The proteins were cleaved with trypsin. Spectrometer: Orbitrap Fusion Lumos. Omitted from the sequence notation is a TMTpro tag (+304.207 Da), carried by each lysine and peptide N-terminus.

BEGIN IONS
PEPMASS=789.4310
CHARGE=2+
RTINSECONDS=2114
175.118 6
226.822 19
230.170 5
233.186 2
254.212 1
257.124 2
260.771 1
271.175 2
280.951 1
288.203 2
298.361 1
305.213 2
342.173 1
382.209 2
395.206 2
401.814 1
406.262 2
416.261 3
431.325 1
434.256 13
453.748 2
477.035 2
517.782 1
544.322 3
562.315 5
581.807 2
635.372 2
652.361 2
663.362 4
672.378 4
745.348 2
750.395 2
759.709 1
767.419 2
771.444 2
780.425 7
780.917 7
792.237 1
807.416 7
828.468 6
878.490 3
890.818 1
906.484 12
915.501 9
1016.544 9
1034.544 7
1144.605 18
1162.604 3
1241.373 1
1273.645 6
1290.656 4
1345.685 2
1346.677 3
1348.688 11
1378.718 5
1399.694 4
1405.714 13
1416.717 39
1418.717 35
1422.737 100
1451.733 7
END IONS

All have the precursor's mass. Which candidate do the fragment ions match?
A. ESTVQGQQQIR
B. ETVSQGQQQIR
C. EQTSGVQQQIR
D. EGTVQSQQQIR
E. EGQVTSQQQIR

C
b and y ions with a match: 11 for A, 11 for B, 19 for C, 11 for D and 11 for E.

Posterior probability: 99%
Peaks accounted for: 175.12 = y_1, 271.18 = y_2-NH3, 288.20 = y_2, 305.21 = whole tag, 406.26 = a_1, 416.26 = y_3, 434.26 = b_1, 544.32 = y_4, 562.32 = b_2, 635.37 = a_3, 663.36 = b_3, 672.38 = y_5, 750.40 = b_4, 771.44 = y_6, 780.43 = parent-H2O²⁺, 780.92 = parent-NH3²⁺, 807.42 = b_5, 828.47 = y_7, 878.49 = a_6, 906.48 = b_6, 915.50 = y_8, 1016.54 = y_9, 1034.54 = b_7, 1144.61 = y_10, 1162.60 = b_8, 1290.66 = b_9